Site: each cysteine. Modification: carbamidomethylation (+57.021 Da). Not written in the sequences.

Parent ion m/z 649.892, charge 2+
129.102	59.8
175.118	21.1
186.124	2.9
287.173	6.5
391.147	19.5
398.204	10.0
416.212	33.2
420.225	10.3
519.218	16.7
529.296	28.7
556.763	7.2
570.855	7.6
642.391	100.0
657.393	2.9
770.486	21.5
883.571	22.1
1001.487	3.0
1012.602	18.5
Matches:
1) TGKELKPGTVLR [35%]
2) TGKELKPGTVIR [30%]
3) TGKEIKPGTVLR [30%]
Mass alone cannot separate the I and L versions.
Measured neutral mass: 1297.769 Da
Identified fragments (first sequence): y(1) 175.118 | y(6) 642.391 | y(7) 770.486 | y(8) 883.571 | y(9) 1012.602 | y(10)++ 570.855 | b(3) 287.173 | b(4) 416.212 | b(5) 529.296 | b(6) 657.393 | b(4)-H2O 398.204 | int(GK) 186.124

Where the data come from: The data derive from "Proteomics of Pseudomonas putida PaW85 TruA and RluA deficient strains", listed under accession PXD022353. Sample origin: Pseudomonas putida KT2440. Sample details: strain: PaW85 (KT2440 isogenic); material: whole cells; genotype: rluA deletion; medium: M9 glucose + casamino acids; time: mid-log phase. Protease: trypsin. MS instrument: LTQ Orbitrap XL.